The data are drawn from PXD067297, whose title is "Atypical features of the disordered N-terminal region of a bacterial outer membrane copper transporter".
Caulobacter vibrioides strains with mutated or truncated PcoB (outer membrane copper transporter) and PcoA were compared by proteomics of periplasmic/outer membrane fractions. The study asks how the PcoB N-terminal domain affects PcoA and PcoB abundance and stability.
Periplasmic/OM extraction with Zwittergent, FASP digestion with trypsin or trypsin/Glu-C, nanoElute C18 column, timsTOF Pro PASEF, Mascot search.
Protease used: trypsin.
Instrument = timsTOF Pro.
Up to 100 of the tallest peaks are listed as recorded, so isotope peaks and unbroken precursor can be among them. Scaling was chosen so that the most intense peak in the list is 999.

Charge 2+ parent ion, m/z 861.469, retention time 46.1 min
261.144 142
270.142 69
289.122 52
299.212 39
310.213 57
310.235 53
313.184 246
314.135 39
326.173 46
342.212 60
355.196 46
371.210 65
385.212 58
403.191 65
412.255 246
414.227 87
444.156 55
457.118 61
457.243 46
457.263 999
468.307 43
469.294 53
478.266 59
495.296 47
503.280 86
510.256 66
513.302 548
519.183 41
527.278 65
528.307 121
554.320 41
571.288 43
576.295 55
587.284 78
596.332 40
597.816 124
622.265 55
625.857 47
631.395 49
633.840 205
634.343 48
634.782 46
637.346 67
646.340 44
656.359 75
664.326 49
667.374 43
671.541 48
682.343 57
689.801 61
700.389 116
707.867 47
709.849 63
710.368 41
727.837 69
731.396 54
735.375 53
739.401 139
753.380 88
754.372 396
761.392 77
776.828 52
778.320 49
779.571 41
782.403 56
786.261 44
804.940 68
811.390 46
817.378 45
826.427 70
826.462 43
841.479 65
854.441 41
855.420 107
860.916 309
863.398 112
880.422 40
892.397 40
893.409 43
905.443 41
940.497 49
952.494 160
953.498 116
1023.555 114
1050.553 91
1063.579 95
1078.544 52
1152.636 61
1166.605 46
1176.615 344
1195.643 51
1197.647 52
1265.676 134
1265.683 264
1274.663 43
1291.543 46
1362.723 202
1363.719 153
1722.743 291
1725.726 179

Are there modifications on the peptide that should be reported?
Nope.

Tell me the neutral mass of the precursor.
In daltons, 1720.923, from (m/z − 1.00728) × 2.

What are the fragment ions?
m/z 261.14: y2
m/z 310.21: internal PVL
m/z 313.18: b3
m/z 314.14: internal PES
m/z 412.26: b4
m/z 457.26: y4
m/z 495.30: b5-H2O
m/z 510.26: internal PESPV
m/z 513.30: b5
m/z 528.31: y5
m/z 700.39: y7
m/z 739.40: b7
m/z 826.43: b8
m/z 1176.62: b12-H2O
m/z 1265.68: b13
m/z 1362.72: b14
m/z 1363.72: b14 isotope

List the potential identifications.
NVVVTPESPVTAAPVLE, probability 0.99

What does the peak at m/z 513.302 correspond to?
At m/z 513.302 the ion is b5, which denotes the first 5 residues (NVVVT), charge 1+.